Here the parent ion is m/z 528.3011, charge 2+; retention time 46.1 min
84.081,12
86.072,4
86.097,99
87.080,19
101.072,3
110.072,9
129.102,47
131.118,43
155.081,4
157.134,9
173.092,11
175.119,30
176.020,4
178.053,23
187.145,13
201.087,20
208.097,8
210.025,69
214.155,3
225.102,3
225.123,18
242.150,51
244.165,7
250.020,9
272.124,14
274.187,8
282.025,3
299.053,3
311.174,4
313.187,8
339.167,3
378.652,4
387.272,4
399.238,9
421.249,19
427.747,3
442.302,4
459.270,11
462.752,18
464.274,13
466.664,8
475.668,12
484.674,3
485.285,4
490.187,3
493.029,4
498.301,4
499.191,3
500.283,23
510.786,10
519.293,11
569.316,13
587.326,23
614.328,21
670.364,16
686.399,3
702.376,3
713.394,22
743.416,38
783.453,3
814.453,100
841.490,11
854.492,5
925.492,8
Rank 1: LQAGVQNAVR
Estimated confidence: 0.99
Modified residues: none
Chemical formula: C44H78N16O14
Calculated monoisotopic mass: 1054.5883 Da
Explained intensity: 42%
Cleavages seen: 7 of 9
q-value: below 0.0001
Protein match: Probable chemotaxis transducer (PA2920, Q9HZS7)
Taxon: Pseudomonas aeruginosa
Stretches of unproven order: L1-Q2, N7-A8
Marked peaks: y1 (175.119), y2 (274.187), y4 (459.270), y5 (587.326), y6 (686.399), y7 (743.416), y8 (814.453), b2 (242.150), b3 (313.187), y9-NH3 (925.492), b2-NH3 (225.123), a2 (214.155), parent-H2O^2+ (519.293), imm(L/I) (86.097), imm(Q) (101.072)
Likely co-fragmented peptide: TLKVEAPAAR [z=2] - b4 (442.302), y5 (485.285), y6 (614.328), y7 (713.394), y8 (841.490)

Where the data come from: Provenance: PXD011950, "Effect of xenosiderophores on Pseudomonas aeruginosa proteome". Sample origin: Pseudomonas aeruginosa PAO1. Sample conditions: strain: PAO1; material: cell lysate; medium: iron-starvation medium. The proteins underwent trypsin digestion. Mass spectrometer: Q Exactive.